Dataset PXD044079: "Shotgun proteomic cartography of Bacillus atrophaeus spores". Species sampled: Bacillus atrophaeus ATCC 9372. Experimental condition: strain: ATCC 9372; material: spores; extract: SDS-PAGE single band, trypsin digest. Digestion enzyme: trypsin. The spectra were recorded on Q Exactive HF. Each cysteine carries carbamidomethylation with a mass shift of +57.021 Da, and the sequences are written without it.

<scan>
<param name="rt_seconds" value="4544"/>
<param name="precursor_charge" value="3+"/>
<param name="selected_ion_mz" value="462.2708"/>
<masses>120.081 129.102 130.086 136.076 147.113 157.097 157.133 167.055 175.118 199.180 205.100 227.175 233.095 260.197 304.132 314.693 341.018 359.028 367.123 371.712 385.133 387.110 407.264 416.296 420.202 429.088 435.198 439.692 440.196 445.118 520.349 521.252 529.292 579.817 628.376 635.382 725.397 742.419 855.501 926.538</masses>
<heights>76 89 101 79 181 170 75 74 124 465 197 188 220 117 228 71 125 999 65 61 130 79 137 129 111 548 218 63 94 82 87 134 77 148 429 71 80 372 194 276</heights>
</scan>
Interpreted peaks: 199.180 (a2), 628.376 (y5), 742.419 (y6), 926.538 (y8), 304.132 (internal TMA), 855.501 (y7), 227.175 (b2), 579.817 (y10²⁺), 416.296 (y3), 175.118 (y1), 725.397 (y6-NH3), 529.292 (y9²⁺), 314.693 (y5²⁺), 371.712 (y6²⁺)
First choice: ILTMAINPDKIR (confidence 99%)
Mods: none
Molecular formula: C61H109N17O17S
Monoisotopic mass: 1383.7908 Da
Mass error: -0.2 ppm
Share of listed intensity explained: 40%
Cleavages seen: 8 of 11
Protein match: Polyribonucleotide nucleotidyltransferase (pnp, A0ABM5LWP3)
Residues: 556-567
Protein's organism: Bacillus atrophaeus
Order not shown by the fragments: P8-D9, K10-I11